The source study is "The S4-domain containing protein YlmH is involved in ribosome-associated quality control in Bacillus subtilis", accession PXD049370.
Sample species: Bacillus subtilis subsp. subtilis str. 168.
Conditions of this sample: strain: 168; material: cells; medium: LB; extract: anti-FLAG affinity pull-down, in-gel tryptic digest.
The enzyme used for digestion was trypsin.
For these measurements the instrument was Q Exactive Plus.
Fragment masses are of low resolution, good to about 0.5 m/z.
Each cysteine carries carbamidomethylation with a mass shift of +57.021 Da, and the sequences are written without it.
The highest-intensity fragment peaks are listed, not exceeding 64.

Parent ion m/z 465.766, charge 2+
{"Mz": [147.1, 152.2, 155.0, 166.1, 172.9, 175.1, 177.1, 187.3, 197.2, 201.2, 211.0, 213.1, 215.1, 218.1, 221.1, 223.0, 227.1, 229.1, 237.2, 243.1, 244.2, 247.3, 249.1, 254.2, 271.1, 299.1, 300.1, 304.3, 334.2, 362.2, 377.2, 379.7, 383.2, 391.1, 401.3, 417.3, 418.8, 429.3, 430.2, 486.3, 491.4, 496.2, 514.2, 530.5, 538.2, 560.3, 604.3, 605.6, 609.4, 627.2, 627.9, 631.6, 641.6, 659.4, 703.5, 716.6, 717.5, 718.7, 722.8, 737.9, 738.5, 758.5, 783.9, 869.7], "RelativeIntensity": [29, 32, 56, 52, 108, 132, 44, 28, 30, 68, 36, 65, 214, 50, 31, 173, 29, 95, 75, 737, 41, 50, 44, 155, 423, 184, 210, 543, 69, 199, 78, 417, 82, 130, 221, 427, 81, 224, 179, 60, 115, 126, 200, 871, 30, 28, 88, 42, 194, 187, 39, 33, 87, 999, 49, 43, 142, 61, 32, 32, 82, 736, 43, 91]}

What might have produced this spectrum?
ATVELLER, 0.99

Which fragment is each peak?
155.0 [b2-18], 172.9 [b2], 175.1 [y1], 254.2 [b3-18], 304.3 [y2], 379.7 [y6^2+], 383.2 [b4-18], 401.3 [b4], 417.3 [y3], 496.2 [b5-18], 514.2 [b5], 530.5 [y4], 609.4 [b6-18], 627.2 [b6], 659.4 [y5], 738.5 [b7-18], 758.5 [y6]